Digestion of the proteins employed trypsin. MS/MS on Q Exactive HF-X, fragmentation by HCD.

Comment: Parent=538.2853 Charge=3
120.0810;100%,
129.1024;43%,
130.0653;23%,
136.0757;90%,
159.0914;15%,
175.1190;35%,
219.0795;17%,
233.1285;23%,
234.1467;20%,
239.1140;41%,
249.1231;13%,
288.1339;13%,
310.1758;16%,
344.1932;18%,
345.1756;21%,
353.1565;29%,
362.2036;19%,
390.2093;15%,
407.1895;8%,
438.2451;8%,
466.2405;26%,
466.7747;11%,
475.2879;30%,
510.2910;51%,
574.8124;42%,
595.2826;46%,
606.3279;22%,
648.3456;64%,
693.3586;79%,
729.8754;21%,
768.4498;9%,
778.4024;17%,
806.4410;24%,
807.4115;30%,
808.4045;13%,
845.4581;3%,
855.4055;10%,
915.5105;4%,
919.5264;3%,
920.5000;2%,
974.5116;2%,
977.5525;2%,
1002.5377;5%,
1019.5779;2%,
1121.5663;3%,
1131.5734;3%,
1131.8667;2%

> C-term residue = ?
It is lysine (K).

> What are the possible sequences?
{"YDKTWLLSMIQSK": "near certain"}

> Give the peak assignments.
imm(Y) = 136.0757; y6 = 693.3586; y1-H2O = 129.1024; y4 = 475.2879; b6 = 807.4115; y7 = 806.4410; y5 = 606.3279; y3-NH3 = 345.1756; y2 = 234.1467; y3 = 362.2036; y3-H2O = 344.1932; imm(W) = 159.0914; b3 = 407.1895; y8 = 919.5264; b7 = 920.5000
Probably mixed in: THNLEPYFESFINNLRR, 4+, precursor 538.28. Ions: y1 = 175.1190; b2 = 239.1140; b3 = 353.1565; b4 = 466.2405; b5 = 595.2826; b7 = 855.4055; y8 = 1019.5779